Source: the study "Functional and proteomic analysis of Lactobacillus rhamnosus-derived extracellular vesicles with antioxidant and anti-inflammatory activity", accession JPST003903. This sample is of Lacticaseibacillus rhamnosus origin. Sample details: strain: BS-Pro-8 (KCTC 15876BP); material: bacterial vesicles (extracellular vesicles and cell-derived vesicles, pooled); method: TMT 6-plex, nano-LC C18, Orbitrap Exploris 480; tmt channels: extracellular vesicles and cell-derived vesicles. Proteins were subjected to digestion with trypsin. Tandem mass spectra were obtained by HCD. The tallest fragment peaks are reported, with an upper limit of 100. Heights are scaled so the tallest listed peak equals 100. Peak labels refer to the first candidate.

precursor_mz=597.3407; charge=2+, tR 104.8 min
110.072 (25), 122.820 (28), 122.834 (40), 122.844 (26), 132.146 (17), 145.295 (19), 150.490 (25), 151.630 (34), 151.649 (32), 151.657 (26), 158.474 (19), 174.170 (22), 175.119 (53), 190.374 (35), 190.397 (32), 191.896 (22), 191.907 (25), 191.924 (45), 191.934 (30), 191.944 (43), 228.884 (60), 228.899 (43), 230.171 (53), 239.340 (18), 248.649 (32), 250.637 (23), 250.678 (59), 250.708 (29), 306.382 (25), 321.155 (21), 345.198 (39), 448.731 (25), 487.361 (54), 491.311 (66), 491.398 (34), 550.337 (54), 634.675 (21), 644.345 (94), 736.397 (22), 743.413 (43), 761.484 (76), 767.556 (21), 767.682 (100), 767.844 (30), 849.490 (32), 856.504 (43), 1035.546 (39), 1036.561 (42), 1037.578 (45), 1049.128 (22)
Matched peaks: [(175.119, "y1"), (230.171, "whole tag"), (321.155, "y2-NH3"), (345.198, "b1"), (550.337, "y4"), (644.345, "b4"), (736.397, "y6"), (743.413, "b5"), (849.490, "y7"), (856.504, "b6")]
Best match: [TMT6plex]-DLADVIYR, probability 99%
Precursor error: +1.1 ppm; Bond coverage: 6 of 7; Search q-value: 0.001